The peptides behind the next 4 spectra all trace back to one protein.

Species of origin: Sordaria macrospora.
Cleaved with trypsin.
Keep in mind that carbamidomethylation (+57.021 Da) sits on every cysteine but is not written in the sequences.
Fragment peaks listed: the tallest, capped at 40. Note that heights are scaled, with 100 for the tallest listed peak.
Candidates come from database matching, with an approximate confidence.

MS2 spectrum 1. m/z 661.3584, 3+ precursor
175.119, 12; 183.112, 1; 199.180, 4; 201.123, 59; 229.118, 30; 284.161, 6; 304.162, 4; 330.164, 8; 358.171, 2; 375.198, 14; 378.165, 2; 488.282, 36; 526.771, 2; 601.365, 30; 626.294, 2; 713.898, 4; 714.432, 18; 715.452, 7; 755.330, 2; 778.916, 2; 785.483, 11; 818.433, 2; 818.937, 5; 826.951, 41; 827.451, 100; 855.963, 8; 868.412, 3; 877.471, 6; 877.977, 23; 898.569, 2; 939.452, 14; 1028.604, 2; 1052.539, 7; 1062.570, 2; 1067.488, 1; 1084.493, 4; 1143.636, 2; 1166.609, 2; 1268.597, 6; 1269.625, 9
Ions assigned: 175.12 y1, 304.16 y2, 375.20 y3, 488.28 y4, 601.37 y5, 785.48 y7, 898.57 y8, 713.90 y12 2+, 826.95 y14 2+, 877.47 y15 2+, 229.12 b2, 330.16 b3, 1084.49 b9, 1268.60 b11, 358.17 y3-NH3, 818.43 y14-NH3 2+, 626.29 b11-NH3 2+, 201.12 a2, 755.33 internal PEQRDE
Matches:
#1 DLTPEQRDELALLIAER | 99%

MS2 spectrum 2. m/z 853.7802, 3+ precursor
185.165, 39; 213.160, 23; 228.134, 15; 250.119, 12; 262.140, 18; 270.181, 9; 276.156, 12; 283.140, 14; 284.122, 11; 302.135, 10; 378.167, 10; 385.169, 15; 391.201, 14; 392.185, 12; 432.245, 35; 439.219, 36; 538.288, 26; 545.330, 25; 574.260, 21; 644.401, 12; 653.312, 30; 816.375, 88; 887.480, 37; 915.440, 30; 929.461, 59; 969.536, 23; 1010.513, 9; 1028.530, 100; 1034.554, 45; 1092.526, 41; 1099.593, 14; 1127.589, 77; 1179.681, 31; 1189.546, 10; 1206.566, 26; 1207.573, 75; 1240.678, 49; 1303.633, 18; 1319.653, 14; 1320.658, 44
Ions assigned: 276.16 y2, 439.22 y3, 538.29 y4, 653.31 y5, 816.38 y6, 929.46 y7, 1092.53 y8, 1206.57 y9, 1319.65 y10, 213.16 b2, 270.18 b3, 1028.53 b10, 1127.59 b11, 1240.68 b12, 1189.55 y9-NH3, 1010.51 b10-H2O, 185.17 a2, 1099.59 a11, 228.13 internal LN, 284.12 internal SDV-H2O, 302.14 internal SDV, 378.17 internal YDV, 392.19 internal LYD
Matches:
#1 IVGLDKAESDVILNYLYDVYEK | 99%

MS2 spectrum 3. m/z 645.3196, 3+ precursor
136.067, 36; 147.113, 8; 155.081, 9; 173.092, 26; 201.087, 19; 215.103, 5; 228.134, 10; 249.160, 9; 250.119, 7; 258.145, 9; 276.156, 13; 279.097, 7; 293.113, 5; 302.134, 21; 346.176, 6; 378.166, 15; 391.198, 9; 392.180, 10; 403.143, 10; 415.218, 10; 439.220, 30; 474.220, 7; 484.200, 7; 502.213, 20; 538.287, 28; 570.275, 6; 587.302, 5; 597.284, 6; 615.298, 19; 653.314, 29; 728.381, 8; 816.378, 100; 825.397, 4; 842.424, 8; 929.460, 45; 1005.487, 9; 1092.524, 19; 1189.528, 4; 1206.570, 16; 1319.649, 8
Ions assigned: 147.11 y1, 276.16 y2, 439.22 y3, 538.29 y4, 653.31 y5, 816.38 y6, 929.46 y7, 1092.52 y8, 1206.57 y9, 1319.65 y10, 201.09 b2, 403.14 b4, 502.21 b5, 615.30 b6, 728.38 b7, 842.42 b8, 1005.49 b9, 258.15 y2-H2O, 484.20 b5-H2O, 597.28 b6-H2O, 825.40 b8-NH3, 173.09 a2, 474.22 a5, 587.30 a6, 215.10 internal DV, 228.13 internal LN, 279.10 internal YD, 293.11 internal YE, 302.13 internal SDV, 378.17 internal YDV, 391.20 internal LNY, 392.18 internal LYD, 415.22 internal SDVI
Matches:
#1 AESDVILNYLYDVYEK | 99%

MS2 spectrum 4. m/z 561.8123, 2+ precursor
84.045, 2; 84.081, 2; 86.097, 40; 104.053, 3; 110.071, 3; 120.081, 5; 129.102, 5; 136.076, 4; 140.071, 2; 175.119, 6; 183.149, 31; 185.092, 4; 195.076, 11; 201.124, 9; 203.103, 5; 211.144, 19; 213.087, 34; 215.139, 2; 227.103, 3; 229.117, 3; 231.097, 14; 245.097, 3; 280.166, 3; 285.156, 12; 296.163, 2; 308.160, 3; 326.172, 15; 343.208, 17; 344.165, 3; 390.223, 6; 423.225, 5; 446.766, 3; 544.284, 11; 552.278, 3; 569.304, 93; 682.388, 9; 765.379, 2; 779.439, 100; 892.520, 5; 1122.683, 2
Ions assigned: 175.12 y1, 343.21 y3, 569.30 y5, 285.16 y5 2+, 682.39 y6, 779.44 y7, 390.22 y7 2+, 892.52 y8, 446.77 y8 2+, 231.10 b2, 552.28 y5-NH3, 213.09 b2-H2O, 326.17 b3-H2O, 423.23 b4-H2O, 203.10 a2, 183.15 internal LP-CO, 211.14 internal LP, 215.14 internal TL, 227.10 internal PE, 84.05 imm. E-H2O, 86.10 imm. L/I
Matches:
#1 ETLPLPEPAR | 99%

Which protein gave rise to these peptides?
TauD/TfdA-like domain-containing protein (SMACR_12729, A0A8S8ZL79).

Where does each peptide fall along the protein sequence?
ETLPLPEPAR (19-28), DLTPEQRDELALLIAER (104-120), IVGLDKAESDVILNYLYDVYEK (287-308), AESDVILNYLYDVYEK (293-308).

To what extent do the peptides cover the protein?
Together they cover 49 out of 385 residues (13%).